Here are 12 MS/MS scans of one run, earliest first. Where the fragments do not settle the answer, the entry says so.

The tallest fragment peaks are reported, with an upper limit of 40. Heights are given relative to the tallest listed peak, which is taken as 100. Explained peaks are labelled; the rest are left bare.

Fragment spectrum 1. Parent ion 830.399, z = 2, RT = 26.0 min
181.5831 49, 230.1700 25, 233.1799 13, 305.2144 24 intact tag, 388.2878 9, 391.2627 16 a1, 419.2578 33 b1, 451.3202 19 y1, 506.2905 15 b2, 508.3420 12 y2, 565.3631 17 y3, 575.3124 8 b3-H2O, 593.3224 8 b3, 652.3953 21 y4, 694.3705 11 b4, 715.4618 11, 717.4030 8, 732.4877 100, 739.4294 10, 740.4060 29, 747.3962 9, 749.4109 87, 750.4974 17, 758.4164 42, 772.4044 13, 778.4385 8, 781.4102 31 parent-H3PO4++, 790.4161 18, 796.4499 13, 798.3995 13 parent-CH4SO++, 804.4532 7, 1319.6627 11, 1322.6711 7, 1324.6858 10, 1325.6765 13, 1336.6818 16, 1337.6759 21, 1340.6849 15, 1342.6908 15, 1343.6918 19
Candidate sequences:
* [+304.2071]-NSSTM[+15.9949]S[+79.9663]SGGK[+304.2071], probability 0.55
* [+304.2071]-NSST[+79.9663]M[+15.9949]SSGGK[+304.2071], probability 0.35
* [+304.2071]-NSS[+79.9663]TM[+15.9949]SSGGK[+304.2071], probability 0.05

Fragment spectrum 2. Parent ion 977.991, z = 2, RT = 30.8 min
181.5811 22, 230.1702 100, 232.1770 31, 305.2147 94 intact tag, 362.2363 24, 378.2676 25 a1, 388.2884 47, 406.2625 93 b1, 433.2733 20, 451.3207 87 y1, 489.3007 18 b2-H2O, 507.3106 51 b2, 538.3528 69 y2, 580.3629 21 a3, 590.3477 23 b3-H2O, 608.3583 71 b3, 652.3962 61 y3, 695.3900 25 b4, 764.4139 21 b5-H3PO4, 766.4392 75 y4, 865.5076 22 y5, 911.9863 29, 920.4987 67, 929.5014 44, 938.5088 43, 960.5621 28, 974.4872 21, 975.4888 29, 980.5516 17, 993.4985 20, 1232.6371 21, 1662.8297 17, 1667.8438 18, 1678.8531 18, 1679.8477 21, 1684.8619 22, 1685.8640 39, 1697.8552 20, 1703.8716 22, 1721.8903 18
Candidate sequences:
* [+304.2071]-TTTSS[+79.9663]NNVNNSK[+304.2071], probability 0.95
Modifications: a TMTpro tag on the N-terminus, phosphorylation on S5 and a TMTpro tag on K12
Formula: C64[13C]14H134N19[15N]4O32P
Share of listed intensity explained: 50%
Order taken from the database: S5-N7

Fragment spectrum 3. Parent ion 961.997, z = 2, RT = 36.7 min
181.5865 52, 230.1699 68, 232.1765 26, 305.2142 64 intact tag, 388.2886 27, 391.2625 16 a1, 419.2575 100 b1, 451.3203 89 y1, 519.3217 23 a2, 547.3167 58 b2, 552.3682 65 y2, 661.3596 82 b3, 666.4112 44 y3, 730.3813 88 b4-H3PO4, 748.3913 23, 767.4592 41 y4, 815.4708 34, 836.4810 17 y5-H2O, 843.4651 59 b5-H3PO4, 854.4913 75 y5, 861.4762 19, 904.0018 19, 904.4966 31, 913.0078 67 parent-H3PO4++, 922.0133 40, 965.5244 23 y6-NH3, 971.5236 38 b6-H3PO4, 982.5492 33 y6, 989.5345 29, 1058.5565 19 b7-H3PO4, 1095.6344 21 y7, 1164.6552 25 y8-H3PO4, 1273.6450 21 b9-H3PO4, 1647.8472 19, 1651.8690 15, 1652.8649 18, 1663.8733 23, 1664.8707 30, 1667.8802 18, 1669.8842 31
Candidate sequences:
* [+304.2071]-NQNS[+79.9663]LQSTNTK[+304.2071], probability 0.95
Modifications: a TMTpro tag on the N-terminus, phosphorylation on S4 and a TMTpro tag on K11
Formula: C64[13C]14H134N19[15N]4O30P
Share of listed intensity explained: 67%
Order taken from the database: none

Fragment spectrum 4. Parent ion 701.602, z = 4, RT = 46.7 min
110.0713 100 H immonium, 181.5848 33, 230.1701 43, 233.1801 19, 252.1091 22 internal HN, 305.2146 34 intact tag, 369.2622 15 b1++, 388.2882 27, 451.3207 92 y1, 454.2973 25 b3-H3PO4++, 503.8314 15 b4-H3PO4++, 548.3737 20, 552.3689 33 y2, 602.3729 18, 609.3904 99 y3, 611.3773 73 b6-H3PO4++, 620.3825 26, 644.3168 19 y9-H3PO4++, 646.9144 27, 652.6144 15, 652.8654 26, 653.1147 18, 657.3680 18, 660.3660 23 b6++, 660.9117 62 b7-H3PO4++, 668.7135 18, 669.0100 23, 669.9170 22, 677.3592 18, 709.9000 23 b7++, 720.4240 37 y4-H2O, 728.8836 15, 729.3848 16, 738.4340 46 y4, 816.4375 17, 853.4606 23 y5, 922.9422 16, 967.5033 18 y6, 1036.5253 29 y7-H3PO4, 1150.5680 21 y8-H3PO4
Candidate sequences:
* [+304.2071]-K[+304.2071]TS[+79.9663]VTNVHNS[+79.9663]NDEGTK[+304.2071], probability 0.80
* [+304.2071]-K[+304.2071]T[+79.9663]SVTNVHNS[+79.9663]NDEGTK[+304.2071], probability 0.20

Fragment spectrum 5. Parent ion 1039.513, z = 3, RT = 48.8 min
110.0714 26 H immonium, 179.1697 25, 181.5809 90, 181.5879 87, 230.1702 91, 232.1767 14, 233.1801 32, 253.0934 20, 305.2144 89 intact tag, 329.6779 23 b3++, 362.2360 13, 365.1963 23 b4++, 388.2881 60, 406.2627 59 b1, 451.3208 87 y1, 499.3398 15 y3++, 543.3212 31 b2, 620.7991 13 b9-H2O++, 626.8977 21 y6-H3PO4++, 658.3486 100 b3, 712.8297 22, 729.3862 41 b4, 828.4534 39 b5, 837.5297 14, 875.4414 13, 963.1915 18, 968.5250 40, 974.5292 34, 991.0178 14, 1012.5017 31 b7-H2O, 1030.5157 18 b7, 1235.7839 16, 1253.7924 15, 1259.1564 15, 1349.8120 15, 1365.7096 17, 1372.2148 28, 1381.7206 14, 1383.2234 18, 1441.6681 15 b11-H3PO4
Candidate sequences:
* [+304.2071]-THDAVSDNNNS[+79.9663]INSS[+79.9663]VNK[+304.2071]K[+304.2071], probability 0.35
* [+304.2071]-THDAVSDNNNS[+79.9663]INS[+79.9663]SVNK[+304.2071]K[+304.2071], probability 0.25
* [+304.2071]-THDAVS[+79.9663]DNNNSINSS[+79.9663]VNK[+304.2071]K[+304.2071], probability 0.15
* [+304.2071]-THDAVS[+79.9663]DNNNSINS[+79.9663]SVNK[+304.2071]K[+304.2071], probability 0.10

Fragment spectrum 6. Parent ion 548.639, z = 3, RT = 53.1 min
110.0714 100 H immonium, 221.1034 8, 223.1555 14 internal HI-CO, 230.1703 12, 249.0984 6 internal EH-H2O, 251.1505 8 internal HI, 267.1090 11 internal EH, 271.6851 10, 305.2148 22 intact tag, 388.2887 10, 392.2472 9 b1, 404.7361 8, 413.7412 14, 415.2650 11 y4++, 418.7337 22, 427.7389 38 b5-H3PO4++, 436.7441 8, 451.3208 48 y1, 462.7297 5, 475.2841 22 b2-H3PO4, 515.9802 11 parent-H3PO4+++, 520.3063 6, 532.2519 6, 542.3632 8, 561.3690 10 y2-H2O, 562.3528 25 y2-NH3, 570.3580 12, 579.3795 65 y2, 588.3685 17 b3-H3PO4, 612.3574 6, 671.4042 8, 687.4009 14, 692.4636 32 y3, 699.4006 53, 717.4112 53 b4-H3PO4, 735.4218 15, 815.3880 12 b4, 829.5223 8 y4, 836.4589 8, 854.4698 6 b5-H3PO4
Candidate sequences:
* [+304.2071]-ST[+79.9663]LEHIQK[+304.2071], probability 0.90
* [+304.2071]-S[+79.9663]TLEHIQK[+304.2071], probability 0.05
Modifications: a TMTpro tag on the N-terminus, phosphorylation on T2 and a TMTpro tag on K8
Formula: C57[13C]14H121N14[15N]4O23P
Share of listed intensity explained: 69%
Order taken from the database: T2-E4

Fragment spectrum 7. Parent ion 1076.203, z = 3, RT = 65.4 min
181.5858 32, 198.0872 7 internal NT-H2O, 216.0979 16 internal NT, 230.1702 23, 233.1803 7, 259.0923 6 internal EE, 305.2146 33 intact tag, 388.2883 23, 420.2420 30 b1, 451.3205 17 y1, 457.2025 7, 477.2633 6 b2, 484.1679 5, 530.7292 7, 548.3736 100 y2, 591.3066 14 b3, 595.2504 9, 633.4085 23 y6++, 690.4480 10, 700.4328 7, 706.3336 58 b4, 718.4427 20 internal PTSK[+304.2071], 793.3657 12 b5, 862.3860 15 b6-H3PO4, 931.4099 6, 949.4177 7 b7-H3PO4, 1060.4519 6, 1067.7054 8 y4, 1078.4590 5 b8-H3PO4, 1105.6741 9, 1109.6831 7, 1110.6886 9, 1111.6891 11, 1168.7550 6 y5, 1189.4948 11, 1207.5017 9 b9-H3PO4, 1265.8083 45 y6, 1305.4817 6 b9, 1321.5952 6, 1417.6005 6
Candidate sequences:
* [+304.2071]-DGNDSS[+79.9663]SEELDNTNVPTSK[+304.2071]PK[+304.2071], probability 0.55
* [+304.2071]-DGNDSSS[+79.9663]EELDNTNVPTSK[+304.2071]PK[+304.2071], probability 0.40

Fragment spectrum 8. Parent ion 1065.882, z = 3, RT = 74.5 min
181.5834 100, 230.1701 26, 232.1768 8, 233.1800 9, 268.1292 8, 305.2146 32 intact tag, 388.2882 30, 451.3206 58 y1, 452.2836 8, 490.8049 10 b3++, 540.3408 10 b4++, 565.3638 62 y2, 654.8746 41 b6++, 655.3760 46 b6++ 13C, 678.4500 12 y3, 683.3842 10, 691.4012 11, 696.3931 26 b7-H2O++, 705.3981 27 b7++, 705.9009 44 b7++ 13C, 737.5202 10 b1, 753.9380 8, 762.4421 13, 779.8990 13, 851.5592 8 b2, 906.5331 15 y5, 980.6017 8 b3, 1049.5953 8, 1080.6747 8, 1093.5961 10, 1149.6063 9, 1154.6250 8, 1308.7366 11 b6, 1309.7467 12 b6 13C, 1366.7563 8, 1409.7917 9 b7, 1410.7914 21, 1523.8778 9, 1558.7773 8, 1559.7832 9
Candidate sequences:
* [+304.2071]-K[+304.2071]NEVNDTIPS[+79.9663]TSEGENNINK[+304.2071], probability 0.40
* [+304.2071]-K[+304.2071]NEVNDTIPSTS[+79.9663]EGENNINK[+304.2071], probability 0.35
* [+304.2071]-K[+304.2071]NEVNDTIPST[+79.9663]SEGENNINK[+304.2071], probability 0.20

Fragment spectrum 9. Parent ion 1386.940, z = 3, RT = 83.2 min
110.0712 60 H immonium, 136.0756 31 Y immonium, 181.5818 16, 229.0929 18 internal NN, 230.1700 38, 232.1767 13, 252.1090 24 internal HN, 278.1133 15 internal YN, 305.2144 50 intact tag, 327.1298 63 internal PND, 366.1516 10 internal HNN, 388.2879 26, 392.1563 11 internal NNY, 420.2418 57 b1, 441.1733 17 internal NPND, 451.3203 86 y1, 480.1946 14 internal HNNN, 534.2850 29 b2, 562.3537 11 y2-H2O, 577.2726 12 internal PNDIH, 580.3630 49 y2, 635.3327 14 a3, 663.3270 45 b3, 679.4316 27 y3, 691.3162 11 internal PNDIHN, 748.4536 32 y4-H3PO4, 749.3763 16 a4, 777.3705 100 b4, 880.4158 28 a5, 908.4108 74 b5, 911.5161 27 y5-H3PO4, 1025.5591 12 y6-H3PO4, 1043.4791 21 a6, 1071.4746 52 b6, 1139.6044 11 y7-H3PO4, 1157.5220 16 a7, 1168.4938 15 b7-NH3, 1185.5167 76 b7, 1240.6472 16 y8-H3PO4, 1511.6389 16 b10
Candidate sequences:
* [+304.2071]-DNENMYNPNDIHNNNYNNYYTNNYS[+79.9663]VEK[+304.2071], probability 0.99
Modifications: a TMTpro tag on the N-terminus, phosphorylation on S25 and a TMTpro tag on K28
Formula: C163[13C]14H255N44[15N]4O64PS
Share of listed intensity explained: 93%
Order taken from the database: P8-D10, I11-S25

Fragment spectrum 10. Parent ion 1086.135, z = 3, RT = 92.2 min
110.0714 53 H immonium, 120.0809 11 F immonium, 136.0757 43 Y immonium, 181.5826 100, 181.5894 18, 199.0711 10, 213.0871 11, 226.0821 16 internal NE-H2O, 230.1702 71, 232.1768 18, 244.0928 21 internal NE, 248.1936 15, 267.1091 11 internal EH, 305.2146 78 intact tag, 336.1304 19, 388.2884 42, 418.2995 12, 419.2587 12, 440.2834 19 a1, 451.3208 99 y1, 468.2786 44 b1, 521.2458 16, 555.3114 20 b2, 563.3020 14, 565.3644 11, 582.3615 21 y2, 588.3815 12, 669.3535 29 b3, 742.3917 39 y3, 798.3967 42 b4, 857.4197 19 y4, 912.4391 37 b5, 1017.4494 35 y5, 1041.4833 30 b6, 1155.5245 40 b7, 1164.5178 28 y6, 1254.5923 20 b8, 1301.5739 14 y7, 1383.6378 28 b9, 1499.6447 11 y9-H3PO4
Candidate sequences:
* [+304.2071]-YSNENENVEYLS[+79.9663]EHFC[+57.0215]DC[+57.0215]MK[+304.2071], probability 0.90
* [+304.2071]-YSNENENVEY[+79.9663]LSEHFC[+57.0215]DC[+57.0215]MK[+304.2071], probability 0.10
Modifications: a TMTpro tag on the N-terminus, phosphorylation on S12, carbamidomethylation on C16, carbamidomethylation on C18 and a TMTpro tag on K20
Formula: C123[13C]14H205N30[15N]4O49PS3
Share of listed intensity explained: 68%
Order taken from the database: Y10-E13

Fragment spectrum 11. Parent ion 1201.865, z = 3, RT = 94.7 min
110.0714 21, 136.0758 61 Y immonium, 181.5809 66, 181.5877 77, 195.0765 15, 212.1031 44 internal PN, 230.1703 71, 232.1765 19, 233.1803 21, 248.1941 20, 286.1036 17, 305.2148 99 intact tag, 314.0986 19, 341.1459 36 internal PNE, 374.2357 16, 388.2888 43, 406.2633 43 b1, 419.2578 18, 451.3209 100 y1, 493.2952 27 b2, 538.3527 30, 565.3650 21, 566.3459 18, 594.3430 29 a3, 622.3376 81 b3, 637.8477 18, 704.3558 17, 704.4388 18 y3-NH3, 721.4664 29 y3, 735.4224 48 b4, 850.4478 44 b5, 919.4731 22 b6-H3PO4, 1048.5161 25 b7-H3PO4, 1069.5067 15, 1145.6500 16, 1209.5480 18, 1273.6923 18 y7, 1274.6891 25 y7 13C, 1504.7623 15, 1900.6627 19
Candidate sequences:
* [+304.2071]-TSELDS[+79.9663]EC[+57.0215]YPNEEYNDEFFENRK[+304.2071], probability 0.80
* [+304.2071]-TSELDSEC[+57.0215]Y[+79.9663]PNEEYNDEFFENRK[+304.2071], probability 0.05

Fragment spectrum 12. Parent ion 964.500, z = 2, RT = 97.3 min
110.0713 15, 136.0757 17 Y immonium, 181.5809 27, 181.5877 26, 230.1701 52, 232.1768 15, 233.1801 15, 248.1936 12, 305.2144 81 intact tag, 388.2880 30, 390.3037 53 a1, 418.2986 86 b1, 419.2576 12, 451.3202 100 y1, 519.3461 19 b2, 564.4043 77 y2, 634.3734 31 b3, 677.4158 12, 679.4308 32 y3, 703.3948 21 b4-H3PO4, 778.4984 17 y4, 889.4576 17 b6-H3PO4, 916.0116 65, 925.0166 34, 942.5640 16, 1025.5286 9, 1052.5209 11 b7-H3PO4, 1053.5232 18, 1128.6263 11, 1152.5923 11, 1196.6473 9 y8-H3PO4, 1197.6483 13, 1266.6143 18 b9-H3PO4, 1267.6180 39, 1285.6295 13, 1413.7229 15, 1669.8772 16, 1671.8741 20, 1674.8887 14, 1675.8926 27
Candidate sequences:
* [+304.2071]-ITDS[+79.9663]GEYVDLK[+304.2071], probability 0.99
Modifications: a TMTpro tag on the N-terminus, phosphorylation on S4 and a TMTpro tag on K11
Formula: C70[13C]14H137N14[15N]4O30P
Share of listed intensity explained: 52%
Order taken from the database: S4-Y7

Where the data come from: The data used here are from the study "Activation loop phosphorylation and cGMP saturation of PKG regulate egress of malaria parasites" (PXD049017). Sample organism: Plasmodium falciparum 3D7. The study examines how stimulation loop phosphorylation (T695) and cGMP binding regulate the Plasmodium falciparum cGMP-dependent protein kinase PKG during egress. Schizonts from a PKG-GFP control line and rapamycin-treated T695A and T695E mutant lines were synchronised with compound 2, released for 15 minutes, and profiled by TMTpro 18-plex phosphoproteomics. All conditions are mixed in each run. Recorded for this sample: strain: 3D7; material: schizonts; treatment: compound 2 for 2 h then washout for 15 min; extract: phosphopeptides (SMOAC TiO2 and Fe-NTA), high pH reversed-phase fraction; tmt mix: PKG-GFP control, pkg T695A and pkg T695E lines (rapamycin treated), 3 biological x 2 technical replicates; fraction: 4. The enzyme used for digestion was trypsin. The fragmentation method was HCD, and the measurements were made on Orbitrap Eclipse.